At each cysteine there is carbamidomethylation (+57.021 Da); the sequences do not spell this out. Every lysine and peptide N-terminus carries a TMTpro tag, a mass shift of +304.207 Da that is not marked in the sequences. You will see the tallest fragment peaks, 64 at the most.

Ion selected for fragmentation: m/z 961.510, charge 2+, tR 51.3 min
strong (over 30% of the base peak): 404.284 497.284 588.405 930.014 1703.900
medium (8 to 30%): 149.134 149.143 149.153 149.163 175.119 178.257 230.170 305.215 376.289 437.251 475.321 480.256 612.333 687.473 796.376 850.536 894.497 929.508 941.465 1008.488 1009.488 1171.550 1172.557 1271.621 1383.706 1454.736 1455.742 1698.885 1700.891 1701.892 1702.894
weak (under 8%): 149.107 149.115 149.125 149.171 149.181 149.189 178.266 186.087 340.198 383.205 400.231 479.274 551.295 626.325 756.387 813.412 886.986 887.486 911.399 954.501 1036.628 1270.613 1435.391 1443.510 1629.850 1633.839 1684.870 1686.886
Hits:
1) VALVYGQM(ox)NEPPGAR (high)
Formula: C78[13C]7H137N21[15N]2O25S
Bonds covered: 9 of 14
Protein match: ATP synthase F(1) complex catalytic subunit beta, mitochondrial (Atp5f1b, P56480)
Precursor neutral mass: 1921.005 Da
Peak assignments: 175.119 -> y1; 305.215 -> whole tag; 376.289 -> a1; 383.205 -> y4-NH3; 400.231 -> y4; 404.284 -> b1; 475.321 -> b2; 480.256 -> y5-NH3; 497.284 -> y5; 588.405 -> b3; 626.325 -> y6; 687.473 -> b4; 850.536 -> b5; 929.508 -> parent-CH4SO²⁺; 1008.488 -> y10-CH4SO; 1009.488 -> y10-CH4SO iso1; 1171.550 -> y11-CH4SO; 1270.613 -> y12-CH4SO; 1383.706 -> y13-CH4SO; 1454.736 -> y14-CH4SO

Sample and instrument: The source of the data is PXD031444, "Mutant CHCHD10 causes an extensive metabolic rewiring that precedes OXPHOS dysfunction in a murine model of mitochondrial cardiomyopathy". The material is from Mus musculus. Conditions of this sample: material: heart. Proteins were subjected to digestion with trypsin. Which instrument and fragmentation? Orbitrap Fusion Lumos and HCD.